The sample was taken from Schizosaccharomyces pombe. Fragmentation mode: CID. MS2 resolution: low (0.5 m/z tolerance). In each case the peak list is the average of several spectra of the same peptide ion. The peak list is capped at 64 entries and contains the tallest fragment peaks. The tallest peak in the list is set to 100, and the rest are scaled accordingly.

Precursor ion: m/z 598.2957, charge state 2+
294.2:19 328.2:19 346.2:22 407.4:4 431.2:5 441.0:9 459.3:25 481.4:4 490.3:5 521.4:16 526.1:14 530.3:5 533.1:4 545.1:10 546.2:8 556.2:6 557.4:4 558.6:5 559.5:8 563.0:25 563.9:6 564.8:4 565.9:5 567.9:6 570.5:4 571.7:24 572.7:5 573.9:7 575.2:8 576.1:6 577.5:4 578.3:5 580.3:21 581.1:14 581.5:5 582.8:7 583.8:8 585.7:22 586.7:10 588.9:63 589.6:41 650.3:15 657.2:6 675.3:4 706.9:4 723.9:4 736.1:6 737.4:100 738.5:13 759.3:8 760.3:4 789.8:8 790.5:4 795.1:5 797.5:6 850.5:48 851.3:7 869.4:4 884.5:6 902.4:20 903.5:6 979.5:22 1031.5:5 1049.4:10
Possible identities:
#1 DTEISENIFK, 99%
Modifications: none; Formula: C52H82N12O20; Calculated mass: 1194.5768 Da; Intensity explained: 53%; Bond coverage: 8 of 9; Protein's organism: Schizosaccharomyces pombe; Order not fixed by the main ion series: D1-T2
Fragment assignments: 294.2 (y2) | 328.2 (b3-H2O) | 346.2 (b3) | 407.4 (y3) | 431.2 (a4) | 459.3 (b4) | 521.4 (y4) | 588.9 (parent-H2O++) | 650.3 (y5) | 657.2 (b6-H2O) | 675.3 (b6) | 737.4 (y6) | 738.5 (y6 isotope) | 850.5 (y7) | 884.5 (b8-H2O) | 902.4 (b8) | 903.5 (b8 isotope) | 979.5 (y8) | 1031.5 (b9-H2O) | 1049.4 (b9)